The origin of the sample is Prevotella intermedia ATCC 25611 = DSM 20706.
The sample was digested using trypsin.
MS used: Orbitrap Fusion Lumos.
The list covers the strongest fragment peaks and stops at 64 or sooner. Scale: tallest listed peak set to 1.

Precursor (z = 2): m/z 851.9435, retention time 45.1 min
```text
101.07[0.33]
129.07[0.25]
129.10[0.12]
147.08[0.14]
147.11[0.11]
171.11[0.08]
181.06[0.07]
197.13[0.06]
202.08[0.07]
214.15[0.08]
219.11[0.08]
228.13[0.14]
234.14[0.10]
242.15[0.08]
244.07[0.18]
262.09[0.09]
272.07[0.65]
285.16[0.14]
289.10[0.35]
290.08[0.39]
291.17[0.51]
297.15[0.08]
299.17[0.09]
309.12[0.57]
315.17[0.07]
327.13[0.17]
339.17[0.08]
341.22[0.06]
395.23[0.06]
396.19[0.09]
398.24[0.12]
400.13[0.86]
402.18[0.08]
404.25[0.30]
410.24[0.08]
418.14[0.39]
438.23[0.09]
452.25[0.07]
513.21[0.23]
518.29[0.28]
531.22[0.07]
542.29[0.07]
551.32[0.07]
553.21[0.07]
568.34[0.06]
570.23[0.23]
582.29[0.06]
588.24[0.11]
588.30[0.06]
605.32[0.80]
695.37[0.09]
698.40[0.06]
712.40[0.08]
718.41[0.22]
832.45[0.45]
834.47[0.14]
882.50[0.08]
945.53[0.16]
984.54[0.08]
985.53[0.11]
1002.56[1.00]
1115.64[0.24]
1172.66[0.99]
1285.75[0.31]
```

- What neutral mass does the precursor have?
  Take the m/z, subtract 1.00728, multiply what remains by 2, and you get 1701.872 Da.

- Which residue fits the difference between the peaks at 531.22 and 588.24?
  A gap of 57.02 fits glycine (G), residue mass 57.02.

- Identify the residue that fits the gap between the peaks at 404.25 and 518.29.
  The gap amounts to 114.04; the matching residue is asparagine (N) at residue mass 114.04.

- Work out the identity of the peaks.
  1002.56: y10
1172.66: y12
400.13: b3-H2O
605.32: y6
272.07: b2-H2O
291.17: y3
832.45: y8
418.14: b3
290.08: b2
289.10: internal C[Carbamidomethyl]Q
101.07: imm Q
1285.75: y13
404.25: y4
518.29: y5
1115.64: y11
570.23: b5-H2O
513.21: b4-H2O
718.41: y7
945.53: y9
228.13: internal LN
285.16: internal GLN
129.10: y1-H2O
398.24: internal LGLN
985.53: y10-NH3
147.11: y1
588.24: b5
234.14: y2
262.09: a2
299.17: internal QLG
214.15: internal QL-CO
242.15: internal QL
297.15: internal NIS-H2O
402.18: internal C[Carbamidomethyl]QL
171.11: internal LG
984.54: y10-H2O
315.17: internal NIS
202.08: internal SN
531.22: b4
341.22: internal LNI
698.40: y14-H2O^2
588.30: y6-NH3

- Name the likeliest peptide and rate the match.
  EC[Carbamidomethyl]QLGLGLNISNIGSK
Est. probability: 99%
Other candidates: n/a

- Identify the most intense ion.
  The peak at m/z 1002.56 is y10: the last 10 residues (GLNISNIGSK), charge 1+.

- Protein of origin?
  Type IX secretion system protein PorV domain-containing protein (CTM53_03935, A0A2G9IGI5), residues 202 to 217 (shared; other genes: 9).

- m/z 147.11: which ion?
  m/z 147.11 = y1; the last residue (K), charge 1+.